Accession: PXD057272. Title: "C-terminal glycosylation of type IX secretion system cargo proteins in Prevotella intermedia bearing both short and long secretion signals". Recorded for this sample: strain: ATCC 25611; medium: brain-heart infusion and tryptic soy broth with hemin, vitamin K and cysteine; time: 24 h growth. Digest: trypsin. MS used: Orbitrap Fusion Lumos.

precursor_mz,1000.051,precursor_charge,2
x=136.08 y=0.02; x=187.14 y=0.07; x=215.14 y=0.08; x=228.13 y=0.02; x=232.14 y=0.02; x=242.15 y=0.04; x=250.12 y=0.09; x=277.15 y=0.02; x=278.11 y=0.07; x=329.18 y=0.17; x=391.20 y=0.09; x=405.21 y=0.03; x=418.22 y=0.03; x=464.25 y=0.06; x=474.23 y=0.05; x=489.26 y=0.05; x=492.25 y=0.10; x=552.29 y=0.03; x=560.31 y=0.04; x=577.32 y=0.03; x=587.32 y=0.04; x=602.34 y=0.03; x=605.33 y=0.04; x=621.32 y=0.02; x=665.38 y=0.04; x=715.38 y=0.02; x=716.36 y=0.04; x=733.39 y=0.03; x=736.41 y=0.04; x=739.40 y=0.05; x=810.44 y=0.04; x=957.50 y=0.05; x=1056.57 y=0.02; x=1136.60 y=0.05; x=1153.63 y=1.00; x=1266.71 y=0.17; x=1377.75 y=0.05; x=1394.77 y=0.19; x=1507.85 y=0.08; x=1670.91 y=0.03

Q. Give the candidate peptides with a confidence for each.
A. TLNYLQIPVFAHLAWGR
Assignment confidence: high, 99%

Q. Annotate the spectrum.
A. 136.08 (imm. Y), 187.14 (a2), 215.14 (b2), 228.13 (internal-LN), 232.14 (y2), 242.15 (internal-LQ), 250.12 (internal-NY-CO), 277.15 (internal-YL), 278.11 (internal-NY), 329.18 (b3), 391.20 (internal-LNY), 405.21 (internal-YLQ), 418.22 (y3), 464.25 (a4), 474.23 (b4-H2O), 489.26 (y4), 492.25 (b4), 552.29 (internal-PVFAH), 587.32 (b5-H2O), 602.34 (y5), 605.33 (b5), 665.38 (internal-PVFAHL), 715.38 (b6-H2O), 716.36 (b6-NH3), 733.39 (b6), 739.40 (y6), 810.44 (y7), 957.50 (y8), 1056.57 (y9), 1136.60 (y10-NH3), 1153.63 (y10), 1266.71 (y11), 1377.75 (y12-NH3), 1394.77 (y12), 1507.85 (y13), 1670.91 (y14)

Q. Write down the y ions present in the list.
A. y2, y3, y4, y5, y6, y7, y8, y9, y10, y11, y12, y13 and y14.

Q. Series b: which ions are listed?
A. b2, b3, b4, b5 and b6.

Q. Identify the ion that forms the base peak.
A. m/z 1153.63 represents y10, namely the last 10 residues (PVFAHLAWGR), charge 1+.